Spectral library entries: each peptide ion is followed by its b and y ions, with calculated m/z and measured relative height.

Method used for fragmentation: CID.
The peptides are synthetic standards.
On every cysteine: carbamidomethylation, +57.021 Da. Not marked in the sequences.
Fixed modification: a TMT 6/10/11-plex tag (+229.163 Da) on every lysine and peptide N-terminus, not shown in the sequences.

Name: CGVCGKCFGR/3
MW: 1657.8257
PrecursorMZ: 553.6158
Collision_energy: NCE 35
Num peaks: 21
175.1190 130 y1
232.1404 40 y2
379.2088 90 y3
390.2009 170 b1
447.2223 260 b2
448.7523 50 y5^2+
477.2631 180 y6^2+
539.2395 999 y4
546.2907 370 b3
557.2784 50 y7^2+
560.8040 370 b6^2+
606.8126 90 y8^2+
635.3233 719 y9^2+
640.8193 689 b7^2+
706.3214 320 b4
714.3535 549 b8^2+
742.8643 839 b9^2+
763.3428 50 b5
953.5189 90 y6
1113.5494 50 y7
1269.6394 30 y9

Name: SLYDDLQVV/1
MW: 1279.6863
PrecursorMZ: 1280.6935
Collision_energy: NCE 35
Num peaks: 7
430.2863 30 b2
593.3496 60 b3
708.3766 320 b4
823.4035 689 b5
936.4876 310 b6
1064.5461 899 b7
1163.6146 999 b8

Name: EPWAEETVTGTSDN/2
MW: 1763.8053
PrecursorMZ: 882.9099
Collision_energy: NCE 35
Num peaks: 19
335.1198 53 y3
359.2128 53 b1
436.1674 53 y4
493.1889 131 y5
594.2366 710 y6
642.3448 79 b3
693.3050 105 y7
713.3820 53 b4
794.3527 131 y8
842.4246 131 b5
971.4672 105 b6
1052.4379 53 y10
1072.5149 131 b7
1123.4750 53 y11
1171.5833 999 b8
1272.6310 184 b9
1329.6525 53 b10
1406.6071 53 y13
1430.7001 131 b11